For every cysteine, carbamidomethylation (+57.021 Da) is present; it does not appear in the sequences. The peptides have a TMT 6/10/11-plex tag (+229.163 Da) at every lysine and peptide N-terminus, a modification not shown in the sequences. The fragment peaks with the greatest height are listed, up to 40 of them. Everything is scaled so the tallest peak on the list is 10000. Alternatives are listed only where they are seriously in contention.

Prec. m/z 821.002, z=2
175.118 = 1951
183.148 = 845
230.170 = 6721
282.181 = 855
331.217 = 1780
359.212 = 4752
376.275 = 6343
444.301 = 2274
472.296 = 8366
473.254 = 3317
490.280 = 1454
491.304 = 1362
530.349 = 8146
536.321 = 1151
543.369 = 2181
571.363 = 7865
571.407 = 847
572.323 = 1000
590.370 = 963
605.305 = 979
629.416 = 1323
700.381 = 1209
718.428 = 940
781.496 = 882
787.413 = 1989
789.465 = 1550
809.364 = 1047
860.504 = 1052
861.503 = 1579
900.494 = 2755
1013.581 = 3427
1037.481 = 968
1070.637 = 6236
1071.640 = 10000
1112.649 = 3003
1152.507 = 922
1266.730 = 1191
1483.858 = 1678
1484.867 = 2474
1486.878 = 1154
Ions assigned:
376.28,y1+
491.30,y2+
590.37,y3+
718.43,y4+
789.47,y5+
860.50,y6+
1070.64,y8+
359.21,b1+
472.30,b2+
571.36,b3+
781.50,b5+
331.22,a1+
444.30,a2+
543.37,a3+
282.18,internal PIA
230.17,whole tag
Call: ELVPIAAQVDK
Estimated probability: 99%
Monoisotopic mass: 1639.9915 Da | Share of listed intensity explained: 50% | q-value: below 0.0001

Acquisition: The material is from Felis catus. Proteolysis: trypsin. The peptides were measured on Orbitrap Fusion Lumos.